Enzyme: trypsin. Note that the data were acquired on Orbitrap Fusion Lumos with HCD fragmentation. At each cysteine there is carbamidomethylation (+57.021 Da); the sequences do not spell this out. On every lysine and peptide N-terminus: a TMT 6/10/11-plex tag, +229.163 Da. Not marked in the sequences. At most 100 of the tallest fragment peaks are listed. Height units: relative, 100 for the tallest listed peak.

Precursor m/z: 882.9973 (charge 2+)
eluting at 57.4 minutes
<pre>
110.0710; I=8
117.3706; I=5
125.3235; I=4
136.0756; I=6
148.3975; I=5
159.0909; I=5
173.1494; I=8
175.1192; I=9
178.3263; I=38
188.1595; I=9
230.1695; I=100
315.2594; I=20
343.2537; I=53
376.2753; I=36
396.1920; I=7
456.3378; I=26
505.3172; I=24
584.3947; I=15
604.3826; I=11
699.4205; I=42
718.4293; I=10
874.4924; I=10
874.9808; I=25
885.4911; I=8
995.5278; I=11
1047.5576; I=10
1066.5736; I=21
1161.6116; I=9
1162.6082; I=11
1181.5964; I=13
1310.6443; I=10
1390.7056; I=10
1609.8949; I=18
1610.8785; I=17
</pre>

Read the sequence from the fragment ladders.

Precursor neutral mass is 1763.980 Da (m/z 882.9973, charge state 2+).

y ladder from the C-terminus, baseline water + proton = 19.018:
y1 376.2753: +357.2575 = K(+229.16)
y2 505.3172: +129.0419 = E
y3 604.3826: +99.0654 = V
y4 718.4293: +114.0467 = N
y6 995.5278: +277.0985 = possibly N + Y
y7 1066.5736: +71.0458 = A
y8 1181.5964: +115.0228 = D
Delta mass, final y ion to intact peptide (MH+): 583.39 = unidentified residues

b ladder, starting at 1.007 for a proton, read from the N-terminus:
b1 343.2537: +342.2464 = L/I with the terminal +229.16
b2 456.3378: +113.0841 = L/I
b3 584.3947: +128.0569 = Q
b4 699.4205: +115.0258 = D
b ion 1047.5576: +348.1371 = unidentified residues
b ion 1161.6116: +114.0540 = N
From the final b ion to the whole peptide (MH+ minus water): 585.37 = unidentified residues

What the steps support is LLQDA[277.0985 Da]NVEK; they leave the rest open. Read L as L or I.

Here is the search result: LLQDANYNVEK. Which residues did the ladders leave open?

NY weighs 277.106, for the gap of 277.0985.
Total: 1763.982 Da calculated, 1763.980 Da from the precursor.

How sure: confident, 99%
What each peak is:
m/z 136.0756: Imm-Y
m/z 230.1695: intact tag
m/z 315.2594: a1
m/z 343.2537: b1
m/z 376.2753: y1
m/z 456.3378: b2
m/z 505.3172: y2
m/z 584.3947: b3
m/z 604.3826: y3
m/z 699.4205: b4
m/z 718.4293: y4
m/z 874.4924: parent-NH3++
m/z 995.5278: y6
m/z 1047.5576: b7
m/z 1066.5736: y7
m/z 1161.6116: b8
m/z 1162.6082: b8 M+1
m/z 1181.5964: y8